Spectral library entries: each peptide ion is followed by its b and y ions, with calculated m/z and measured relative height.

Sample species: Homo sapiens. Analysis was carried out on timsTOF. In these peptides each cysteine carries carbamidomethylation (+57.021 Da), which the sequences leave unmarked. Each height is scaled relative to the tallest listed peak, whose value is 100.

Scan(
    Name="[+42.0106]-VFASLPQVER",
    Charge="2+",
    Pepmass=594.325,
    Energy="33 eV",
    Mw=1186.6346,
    peaks=[(289.155, 32, "b2"), (360.192, 45, "b3"), (403.230, 40, "y3"), (447.224, 26, "b4"), (531.289, 20, "y4"), (560.308, 15, "b5"), (628.341, 71, "y5"), (741.425, 21, "y6"), (785.419, 19, "b7"), (828.457, 26, "y7"), (899.495, 100, "y8"), (1046.563, 16, "y9")]
)

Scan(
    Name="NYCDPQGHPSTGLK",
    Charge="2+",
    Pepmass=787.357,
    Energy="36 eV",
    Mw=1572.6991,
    peaks=[(278.114, 56, "b2"), (317.218, 31, "y3"), (438.144, 49, "b3"), (553.171, 54, "b4"), (602.351, 100, "y6"), (739.410, 16, "y7"), (796.431, 27, "y8"), (835.304, 27, "b7"), (972.363, 37, "b8"), (1021.543, 54, "y10"), (1136.569, 36, "y11")]
)

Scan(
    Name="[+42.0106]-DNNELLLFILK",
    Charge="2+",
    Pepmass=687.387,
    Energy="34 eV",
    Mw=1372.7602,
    peaks=[(260.197, 69, "y2"), (272.088, 75, "b2"), (373.281, 44, "y3"), (386.131, 100, "b3"), (515.173, 63, "b4"), (520.349, 42, "y4"), (628.257, 68, "b5"), (633.433, 29, "y5"), (741.341, 53, "b6"), (746.517, 30, "y6"), (854.425, 60, "b7"), (859.602, 38, "y7"), (988.644, 37, "y8"), (1001.494, 20, "b8"), (1102.687, 44, "y9"), (1216.730, 21, "y10")]
)

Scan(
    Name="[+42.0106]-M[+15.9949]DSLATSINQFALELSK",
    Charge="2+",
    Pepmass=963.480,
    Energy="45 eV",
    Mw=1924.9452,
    peaks=[(234.145, 62, "y2"), (305.080, 41, "b2"), (347.229, 46, "y3"), (392.112, 57, "b3"), (476.271, 79, "y4"), (505.196, 100, "b4"), (576.233, 56, "b5"), (589.356, 35, "y5"), (660.393, 44, "y6"), (677.281, 72, "b6"), (764.313, 28, "b7"), (807.461, 47, "y7"), (935.520, 29, "y8"), (1049.563, 50, "y9"), (1119.499, 32, "b10"), (1162.647, 25, "y10"), (1249.679, 64, "y11"), (1266.567, 43, "b11"), (1337.604, 56, "b12"), (1350.726, 62, "y12"), (1421.763, 30, "y13")]
)

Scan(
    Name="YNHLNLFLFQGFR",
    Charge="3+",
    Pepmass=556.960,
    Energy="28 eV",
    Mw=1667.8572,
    peaks=[(322.187, 32, "y2"), (379.209, 40, "y3"), (384.214, 26, "y6²⁺"), (415.172, 47, "b3"), (451.730, 51, "b7²⁺"), (507.267, 65, "y4"), (508.272, 81, "b8²⁺"), (528.257, 30, "b4"), (642.299, 43, "b5"), (654.336, 100, "y5"), (696.383, 65, "y11²⁺"), (755.383, 40, "b6"), (767.420, 33, "y6"), (902.452, 25, "b7"), (914.488, 21, "y7"), (1015.536, 35, "b8"), (1162.604, 45, "b9")]
)

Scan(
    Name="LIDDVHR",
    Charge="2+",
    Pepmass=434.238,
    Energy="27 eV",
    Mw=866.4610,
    peaks=[(312.178, 46, "y2"), (342.202, 20, "b3"), (411.246, 67, "y3"), (526.273, 51, "y4"), (556.298, 53, "b5"), (641.300, 100, "y5"), (693.357, 50, "b6"), (754.384, 23, "y6")]
)

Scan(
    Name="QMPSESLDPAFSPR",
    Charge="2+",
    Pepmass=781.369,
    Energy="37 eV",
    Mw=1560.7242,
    peaks=[(357.159, 22, "b3"), (359.204, 37, "y3"), (573.234, 42, "b5"), (577.309, 22, "y5"), (660.266, 16, "b6"), (674.362, 62, "y6"), (773.350, 100, "b7"), (789.389, 52, "y7"), (888.377, 25, "b8"), (902.473, 42, "y8"), (989.505, 38, "y9"), (1203.535, 37, "b11"), (1302.632, 47, "y12")]
)